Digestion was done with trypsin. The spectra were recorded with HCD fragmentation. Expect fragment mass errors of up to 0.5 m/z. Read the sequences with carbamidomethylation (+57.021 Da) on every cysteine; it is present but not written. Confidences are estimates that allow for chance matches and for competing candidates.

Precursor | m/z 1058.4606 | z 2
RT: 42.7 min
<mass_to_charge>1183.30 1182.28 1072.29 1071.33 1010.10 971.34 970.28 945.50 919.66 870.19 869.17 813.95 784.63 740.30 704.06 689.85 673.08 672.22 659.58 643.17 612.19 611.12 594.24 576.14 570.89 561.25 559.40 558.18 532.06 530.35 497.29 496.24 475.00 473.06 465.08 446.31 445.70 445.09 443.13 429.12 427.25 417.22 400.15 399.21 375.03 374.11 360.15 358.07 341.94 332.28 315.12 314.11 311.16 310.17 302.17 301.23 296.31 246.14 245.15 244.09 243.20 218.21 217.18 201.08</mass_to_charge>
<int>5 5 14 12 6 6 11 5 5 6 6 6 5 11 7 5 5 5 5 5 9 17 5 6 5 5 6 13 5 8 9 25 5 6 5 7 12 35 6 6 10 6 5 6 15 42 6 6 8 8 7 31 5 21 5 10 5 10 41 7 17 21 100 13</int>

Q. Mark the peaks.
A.
| m/z | ion |
|---|---|
| 217.18 | a2 |
| 374.11 | b3 |
| 245.15 | b2 |
| 445.09 | b4 |
| 496.24 | y3 |
| 310.17 | y2 |
| 611.12 | y4 |
| 375.03 | b3 M+1 |
| 558.18 | b5 |
| 1071.33 | y8 |
| 970.28 | y7 |
| 740.30 | y5 |
| 427.25 | b4-H2O |
| 497.29 | y3 M+1 |
| 612.19 | y4 M+1 |
| 530.35 | a5 |
| 869.17 | y6 |
| 971.34 | y7 M+1 |
| 417.22 | a4 |
| 594.24 | y4-NH3 |

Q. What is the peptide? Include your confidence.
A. {"MIEALEDDQTTEEDWYK": "99%"}

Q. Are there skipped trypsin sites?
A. There are none.

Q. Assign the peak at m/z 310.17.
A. The identity of the m/z 310.17 peak is y2: the last 2 residues (YK), charge 1+.

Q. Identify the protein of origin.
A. Probable superoxide dismutase [Fe] (sodF, O35023), residues 37 to 53.